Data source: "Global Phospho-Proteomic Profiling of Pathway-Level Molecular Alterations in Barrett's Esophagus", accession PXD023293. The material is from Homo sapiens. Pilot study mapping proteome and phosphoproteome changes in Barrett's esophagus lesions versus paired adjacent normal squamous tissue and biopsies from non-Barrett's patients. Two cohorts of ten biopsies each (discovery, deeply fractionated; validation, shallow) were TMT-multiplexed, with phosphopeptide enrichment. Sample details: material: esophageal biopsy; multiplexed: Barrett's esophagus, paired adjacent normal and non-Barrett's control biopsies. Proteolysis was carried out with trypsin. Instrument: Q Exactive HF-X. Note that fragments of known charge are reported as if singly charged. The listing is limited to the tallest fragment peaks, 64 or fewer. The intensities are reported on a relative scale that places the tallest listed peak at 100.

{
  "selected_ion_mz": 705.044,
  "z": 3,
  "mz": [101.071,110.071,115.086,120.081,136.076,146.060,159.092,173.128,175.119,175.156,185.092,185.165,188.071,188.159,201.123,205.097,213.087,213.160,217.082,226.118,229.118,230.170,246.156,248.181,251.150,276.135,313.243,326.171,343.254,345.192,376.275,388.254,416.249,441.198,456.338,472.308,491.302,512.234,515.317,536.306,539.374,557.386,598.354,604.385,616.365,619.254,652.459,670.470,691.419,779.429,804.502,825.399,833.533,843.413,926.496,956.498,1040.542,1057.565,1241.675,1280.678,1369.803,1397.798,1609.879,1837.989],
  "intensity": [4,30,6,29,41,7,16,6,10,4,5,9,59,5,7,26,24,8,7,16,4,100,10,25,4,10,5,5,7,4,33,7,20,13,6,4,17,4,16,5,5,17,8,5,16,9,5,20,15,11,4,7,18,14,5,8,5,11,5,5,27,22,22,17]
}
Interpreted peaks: 205.097 -> y1, 276.135 -> y2, 416.249 -> b1, 515.317 -> b2, 616.365 -> b3, 779.429 -> b4, 926.496 -> b5, 1040.542 -> b6, 1397.798 -> b7, 1609.879 -> b9, 1837.989 -> b11, 598.354 -> b3-H2O, 388.254 -> a1, 1369.803 -> a7, 326.171 -> internal-PDI, 441.198 -> internal-PDID, 512.234 -> internal-PDIDA, 120.081 -> F immonium, 136.076 -> Y immonium, 159.092 -> W immonium, 230.170 -> whole tag
Match: [+229.1629]-WVTYFNK[+229.1629]PDIDAW (almost certain, 99%)
Matched intensity: 47%; Protein: Cytochrome c oxidase subunit 5A, mitochondrial (COX5A, P20674); Protein's organism: Homo sapiens; Termini: one end was not made by the enzyme; Order not shown by the fragments: P8-D9, I10-D11